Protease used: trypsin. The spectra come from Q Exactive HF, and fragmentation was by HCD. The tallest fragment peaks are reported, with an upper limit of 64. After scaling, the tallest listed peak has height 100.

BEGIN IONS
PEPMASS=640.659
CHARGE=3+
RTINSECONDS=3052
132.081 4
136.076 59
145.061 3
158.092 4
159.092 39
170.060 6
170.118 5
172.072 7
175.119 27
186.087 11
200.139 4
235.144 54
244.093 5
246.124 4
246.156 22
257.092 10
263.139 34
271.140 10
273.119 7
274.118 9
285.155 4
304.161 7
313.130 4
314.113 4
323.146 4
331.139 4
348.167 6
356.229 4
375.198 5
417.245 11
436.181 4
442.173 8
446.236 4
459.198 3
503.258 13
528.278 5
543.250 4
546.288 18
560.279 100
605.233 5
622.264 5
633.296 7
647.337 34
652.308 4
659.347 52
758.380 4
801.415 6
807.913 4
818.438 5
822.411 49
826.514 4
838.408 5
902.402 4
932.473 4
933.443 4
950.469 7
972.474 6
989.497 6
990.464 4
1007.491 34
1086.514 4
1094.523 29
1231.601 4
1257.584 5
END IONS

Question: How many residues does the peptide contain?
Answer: Residues: 17.

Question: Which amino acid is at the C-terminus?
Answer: R = arginine.

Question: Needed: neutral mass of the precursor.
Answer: M = (m/z − 1.00728) × 3 = 1918.955 Da.

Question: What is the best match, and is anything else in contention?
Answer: VYVGNLGNNGNK(+43.01)TELER 90%

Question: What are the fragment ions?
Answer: imm Y at 136.076; y1-NH3 at 158.092; y1 at 175.119; a2 at 235.144; b2 at 263.139; int(VGN) at 271.140; int(GNL) at 285.155; y2 at 304.161; y3 at 417.245; y4-H2O at 528.278; y4 at 546.288; y5 at 647.337; y6-NH3 at 801.415; y6 at 818.438; y7 at 932.473; y8-NH3 at 972.474; y8 at 989.497; y9-NH3 at 1086.514; y11-NH3 at 1257.584

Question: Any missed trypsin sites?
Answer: No missed sites.